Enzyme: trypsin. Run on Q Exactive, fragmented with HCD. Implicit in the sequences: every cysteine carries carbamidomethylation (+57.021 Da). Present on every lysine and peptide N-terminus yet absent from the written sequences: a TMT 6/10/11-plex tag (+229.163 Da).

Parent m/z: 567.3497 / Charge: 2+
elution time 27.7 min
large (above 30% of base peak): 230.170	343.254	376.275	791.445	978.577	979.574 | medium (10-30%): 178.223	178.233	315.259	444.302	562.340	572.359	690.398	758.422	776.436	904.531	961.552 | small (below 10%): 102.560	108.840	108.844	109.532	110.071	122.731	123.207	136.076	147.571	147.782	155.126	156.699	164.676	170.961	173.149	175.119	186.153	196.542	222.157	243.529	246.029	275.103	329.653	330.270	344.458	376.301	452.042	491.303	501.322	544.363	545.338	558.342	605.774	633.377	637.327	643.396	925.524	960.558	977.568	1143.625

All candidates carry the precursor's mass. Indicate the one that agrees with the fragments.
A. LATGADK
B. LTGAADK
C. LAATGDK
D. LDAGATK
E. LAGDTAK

Answer: B

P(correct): 0.99
What each peak is: cleaved tag = 230.170, a1 = 315.259, b1 = 343.254, y1 = 376.275, b2 = 444.302, y2 = 491.303, b3 = 501.322, a4 = 544.363, precursor-H2O 2+ = 558.342, y3 = 562.340, b4 = 572.359, y4 = 633.377, b5 = 643.396, y5 = 690.398, b6 = 758.422, y6 = 791.445